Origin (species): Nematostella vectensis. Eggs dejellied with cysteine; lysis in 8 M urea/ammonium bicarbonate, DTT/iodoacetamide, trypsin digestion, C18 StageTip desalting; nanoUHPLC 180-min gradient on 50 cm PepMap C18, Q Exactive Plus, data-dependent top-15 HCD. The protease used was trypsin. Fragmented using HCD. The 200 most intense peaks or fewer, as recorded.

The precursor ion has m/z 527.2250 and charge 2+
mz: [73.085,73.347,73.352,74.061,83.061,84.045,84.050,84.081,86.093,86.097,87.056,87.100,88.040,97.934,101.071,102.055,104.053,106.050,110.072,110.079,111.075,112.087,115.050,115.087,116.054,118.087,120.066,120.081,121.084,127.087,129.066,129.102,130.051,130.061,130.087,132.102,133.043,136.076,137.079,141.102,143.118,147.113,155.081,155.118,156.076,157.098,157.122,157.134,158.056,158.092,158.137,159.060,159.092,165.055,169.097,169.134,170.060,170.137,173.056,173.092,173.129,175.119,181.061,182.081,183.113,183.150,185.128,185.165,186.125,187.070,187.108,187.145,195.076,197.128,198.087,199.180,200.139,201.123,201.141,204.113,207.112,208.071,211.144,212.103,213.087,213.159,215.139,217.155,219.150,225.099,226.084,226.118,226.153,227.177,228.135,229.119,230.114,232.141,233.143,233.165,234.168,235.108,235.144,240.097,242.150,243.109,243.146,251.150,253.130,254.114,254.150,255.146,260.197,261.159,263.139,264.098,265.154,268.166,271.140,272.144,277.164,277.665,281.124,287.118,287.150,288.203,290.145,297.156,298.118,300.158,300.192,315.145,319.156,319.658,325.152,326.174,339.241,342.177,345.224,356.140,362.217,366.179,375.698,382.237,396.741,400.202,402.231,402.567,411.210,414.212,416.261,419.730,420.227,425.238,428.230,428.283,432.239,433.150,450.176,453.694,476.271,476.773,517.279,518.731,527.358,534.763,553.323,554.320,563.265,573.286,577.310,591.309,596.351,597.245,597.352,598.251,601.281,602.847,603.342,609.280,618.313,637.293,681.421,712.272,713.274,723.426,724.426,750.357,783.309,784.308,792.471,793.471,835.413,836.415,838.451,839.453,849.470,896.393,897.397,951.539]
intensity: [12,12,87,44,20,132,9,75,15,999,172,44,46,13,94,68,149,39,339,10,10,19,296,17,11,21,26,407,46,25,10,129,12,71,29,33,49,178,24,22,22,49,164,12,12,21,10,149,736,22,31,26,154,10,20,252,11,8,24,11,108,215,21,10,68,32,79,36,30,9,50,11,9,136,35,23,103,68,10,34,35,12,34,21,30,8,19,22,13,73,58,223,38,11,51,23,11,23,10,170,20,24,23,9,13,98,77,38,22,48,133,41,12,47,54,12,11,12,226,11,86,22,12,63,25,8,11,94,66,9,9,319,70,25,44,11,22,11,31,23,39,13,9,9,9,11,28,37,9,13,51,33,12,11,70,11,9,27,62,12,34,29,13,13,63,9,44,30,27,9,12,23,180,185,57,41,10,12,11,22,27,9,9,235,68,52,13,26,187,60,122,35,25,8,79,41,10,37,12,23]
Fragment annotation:
  86.10 imm(L/I)
  87.06 imm(N)
  87.10 imm(L/I)+i
  88.04 imm(D)
  112.09 imm(R-NH3)
  120.08 imm(F)
  121.08 imm(F)+i
  130.06 a1
  133.04 imm(C(cam))
  158.06 b1
  158.09 y1-NH3
  159.06 b1+i
  175.12 y1
  243.15 a2
  253.13 b2-H2O
  254.11 b2-NH3
  271.14 b2
  272.14 b2+i
  290.15 y2
  300.16 LAD internal
  325.15 b3-NH3
  342.18 b3
  433.15 y3-NH3
  450.18 y3
  597.25 y4
  598.25 y4+i
  712.27 y5
  713.27 y5+i
  783.31 y6
  784.31 y6+i
  896.39 y7
  897.40 y7+i
Hits:
* [+43.0058]-NLADFC[+57.0215]DR (85%)
Modifications: carbamylation on the N-terminus and carbamidomethylation on C6
Elemental formula: C42H64N14O16S
Monoisotopic mass: 1052.4345 Da
Mass error: +0.9 ppm
Share of listed intensity explained: 36%
Cleavages seen: 7 of 7
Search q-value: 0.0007